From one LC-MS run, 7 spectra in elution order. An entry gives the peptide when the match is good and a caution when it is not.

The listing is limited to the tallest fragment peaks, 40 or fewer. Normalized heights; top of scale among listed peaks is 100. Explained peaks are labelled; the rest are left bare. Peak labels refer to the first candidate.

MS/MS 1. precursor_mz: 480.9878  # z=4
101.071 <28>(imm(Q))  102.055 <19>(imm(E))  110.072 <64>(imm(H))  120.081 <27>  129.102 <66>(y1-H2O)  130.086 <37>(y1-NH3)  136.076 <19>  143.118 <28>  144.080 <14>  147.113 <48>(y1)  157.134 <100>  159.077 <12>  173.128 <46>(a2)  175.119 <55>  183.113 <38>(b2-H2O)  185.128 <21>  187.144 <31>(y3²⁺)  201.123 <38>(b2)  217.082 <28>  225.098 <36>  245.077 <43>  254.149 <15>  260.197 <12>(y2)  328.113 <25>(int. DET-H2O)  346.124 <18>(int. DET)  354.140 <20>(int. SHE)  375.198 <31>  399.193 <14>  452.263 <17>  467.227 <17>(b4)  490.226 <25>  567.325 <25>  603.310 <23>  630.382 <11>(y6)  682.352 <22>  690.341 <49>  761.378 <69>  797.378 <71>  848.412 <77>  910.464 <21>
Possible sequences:
* ISHEVQDETN(+0.98)HADALIK 60%
* ISHEVQ(+0.98)DETNHADALIK 20%
Measured neutral mass: 1919.922 Da

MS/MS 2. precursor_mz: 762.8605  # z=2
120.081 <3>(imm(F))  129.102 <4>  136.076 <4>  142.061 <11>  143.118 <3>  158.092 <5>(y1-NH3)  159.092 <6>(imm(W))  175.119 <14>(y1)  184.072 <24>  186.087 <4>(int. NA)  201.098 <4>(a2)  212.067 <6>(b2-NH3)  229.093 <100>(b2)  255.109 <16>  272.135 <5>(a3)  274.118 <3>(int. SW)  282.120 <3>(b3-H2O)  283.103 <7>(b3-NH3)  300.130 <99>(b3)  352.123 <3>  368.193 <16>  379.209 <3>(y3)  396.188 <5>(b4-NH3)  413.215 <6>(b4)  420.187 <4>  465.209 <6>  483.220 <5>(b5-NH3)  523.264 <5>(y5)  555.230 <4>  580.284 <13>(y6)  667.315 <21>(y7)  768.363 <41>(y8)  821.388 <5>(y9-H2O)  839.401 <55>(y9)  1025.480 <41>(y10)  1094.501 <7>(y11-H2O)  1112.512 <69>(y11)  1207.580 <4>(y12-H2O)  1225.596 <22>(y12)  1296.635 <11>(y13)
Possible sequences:
* (+57.02)-GNALSWATSGGSGFR 50%
Measured neutral mass: 1523.706 Da

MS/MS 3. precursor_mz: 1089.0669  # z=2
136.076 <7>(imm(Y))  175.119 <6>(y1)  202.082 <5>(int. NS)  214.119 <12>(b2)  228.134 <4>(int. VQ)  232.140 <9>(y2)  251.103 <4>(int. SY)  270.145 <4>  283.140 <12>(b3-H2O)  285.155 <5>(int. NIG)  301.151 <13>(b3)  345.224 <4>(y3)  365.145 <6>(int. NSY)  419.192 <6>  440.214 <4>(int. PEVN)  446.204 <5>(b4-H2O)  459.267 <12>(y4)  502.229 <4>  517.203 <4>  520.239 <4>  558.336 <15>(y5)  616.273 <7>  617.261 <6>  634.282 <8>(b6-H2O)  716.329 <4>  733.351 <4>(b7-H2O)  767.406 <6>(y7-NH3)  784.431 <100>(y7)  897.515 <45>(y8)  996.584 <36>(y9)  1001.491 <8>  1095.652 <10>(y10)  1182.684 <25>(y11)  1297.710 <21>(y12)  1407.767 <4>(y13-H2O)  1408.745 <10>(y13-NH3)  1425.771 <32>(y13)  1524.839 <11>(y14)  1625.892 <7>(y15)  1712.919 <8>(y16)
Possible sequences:
* VNSYSTVQDSVVLPEVNIGR with an M+1 precursor 99%
Elemental formula: C94H154N26O33; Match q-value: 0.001; Measured neutral mass: 2176.119 Da (M+1 peak)

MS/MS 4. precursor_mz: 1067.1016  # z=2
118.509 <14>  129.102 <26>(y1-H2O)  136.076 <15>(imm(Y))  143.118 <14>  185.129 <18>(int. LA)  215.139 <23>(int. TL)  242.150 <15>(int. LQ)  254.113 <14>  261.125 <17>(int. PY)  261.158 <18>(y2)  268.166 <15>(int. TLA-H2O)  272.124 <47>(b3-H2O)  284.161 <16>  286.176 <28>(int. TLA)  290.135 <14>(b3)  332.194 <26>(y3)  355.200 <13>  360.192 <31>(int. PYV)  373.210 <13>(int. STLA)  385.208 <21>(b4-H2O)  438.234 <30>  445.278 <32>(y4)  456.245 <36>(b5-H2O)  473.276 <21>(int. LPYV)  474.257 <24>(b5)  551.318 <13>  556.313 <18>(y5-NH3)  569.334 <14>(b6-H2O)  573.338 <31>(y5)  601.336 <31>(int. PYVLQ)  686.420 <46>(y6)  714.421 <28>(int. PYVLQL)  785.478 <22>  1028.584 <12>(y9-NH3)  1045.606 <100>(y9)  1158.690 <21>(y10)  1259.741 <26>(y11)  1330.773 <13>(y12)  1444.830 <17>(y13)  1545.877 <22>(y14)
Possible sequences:
* TSTLALTNATLPYVLQLANK with an M+1 precursor 99%
Elemental formula: C96H162N24O30; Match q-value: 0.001; Measured neutral mass: 2132.189 Da (M+1 peak)

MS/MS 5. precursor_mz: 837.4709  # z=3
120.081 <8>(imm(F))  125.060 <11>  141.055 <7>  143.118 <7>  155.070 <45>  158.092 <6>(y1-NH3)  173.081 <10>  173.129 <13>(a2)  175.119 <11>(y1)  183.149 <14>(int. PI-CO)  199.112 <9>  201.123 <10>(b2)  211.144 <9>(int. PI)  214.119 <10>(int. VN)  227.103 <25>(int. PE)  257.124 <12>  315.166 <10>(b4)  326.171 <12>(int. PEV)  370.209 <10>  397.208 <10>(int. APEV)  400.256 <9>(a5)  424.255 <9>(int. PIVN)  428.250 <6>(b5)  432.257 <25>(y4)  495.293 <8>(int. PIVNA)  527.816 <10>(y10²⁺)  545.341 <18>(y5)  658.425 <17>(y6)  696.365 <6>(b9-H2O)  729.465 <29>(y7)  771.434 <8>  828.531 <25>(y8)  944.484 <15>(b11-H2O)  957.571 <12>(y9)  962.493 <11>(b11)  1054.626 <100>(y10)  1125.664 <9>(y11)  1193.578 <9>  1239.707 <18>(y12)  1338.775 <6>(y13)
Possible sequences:
* SLGGIGGTAFTPIVNAPEVAILGVTR 99%
Elemental formula: C113H188N30O34; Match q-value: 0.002; Measured neutral mass: 2509.391 Da; Specificity: one end was not made by the enzyme

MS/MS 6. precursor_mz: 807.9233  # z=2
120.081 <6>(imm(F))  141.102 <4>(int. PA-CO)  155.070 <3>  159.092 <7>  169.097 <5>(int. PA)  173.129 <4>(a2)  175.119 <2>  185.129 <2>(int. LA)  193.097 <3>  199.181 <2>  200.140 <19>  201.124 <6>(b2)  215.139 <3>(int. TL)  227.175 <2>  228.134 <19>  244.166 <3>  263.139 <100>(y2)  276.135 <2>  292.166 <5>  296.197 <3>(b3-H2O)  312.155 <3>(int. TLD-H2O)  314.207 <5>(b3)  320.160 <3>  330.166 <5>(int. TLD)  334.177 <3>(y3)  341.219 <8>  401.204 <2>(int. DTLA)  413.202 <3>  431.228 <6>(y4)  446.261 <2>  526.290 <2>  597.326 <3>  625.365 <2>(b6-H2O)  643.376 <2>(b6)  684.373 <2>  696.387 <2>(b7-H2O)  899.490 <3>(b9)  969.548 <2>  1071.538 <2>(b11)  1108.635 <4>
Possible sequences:
* VTLDTLANAGDLPAPF 99%
Elemental formula: C73H115N17O24; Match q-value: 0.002; Measured neutral mass: 1613.832 Da; Specificity: one end was not made by the enzyme

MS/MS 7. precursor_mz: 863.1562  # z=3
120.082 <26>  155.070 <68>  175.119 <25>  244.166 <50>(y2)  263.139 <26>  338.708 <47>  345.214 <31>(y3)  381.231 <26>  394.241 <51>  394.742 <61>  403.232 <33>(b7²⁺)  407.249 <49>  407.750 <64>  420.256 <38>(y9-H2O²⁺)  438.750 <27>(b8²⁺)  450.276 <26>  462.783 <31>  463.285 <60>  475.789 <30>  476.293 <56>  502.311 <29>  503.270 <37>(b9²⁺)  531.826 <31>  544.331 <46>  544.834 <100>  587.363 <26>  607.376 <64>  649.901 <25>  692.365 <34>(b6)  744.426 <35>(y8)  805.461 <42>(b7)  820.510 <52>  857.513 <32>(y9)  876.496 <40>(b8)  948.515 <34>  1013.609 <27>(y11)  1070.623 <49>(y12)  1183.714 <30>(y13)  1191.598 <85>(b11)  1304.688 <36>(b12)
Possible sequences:
* HAILEQLAEADLVIGGVLVTGAATPK with an M+1 precursor 99%
Elemental formula: C116H196N30O36; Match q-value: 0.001; Measured neutral mass: 2586.447 Da (M+1 peak)

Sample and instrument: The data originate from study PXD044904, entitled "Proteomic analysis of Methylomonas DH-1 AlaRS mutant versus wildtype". Species sampled: Methylomonas sp. Sample details: strain: DH-1; material: cells; medium: nitrate mineral salts medium with 20% methane. Proteins were proteolysed with trypsin. Instrument: Q Exactive Plus, HCD.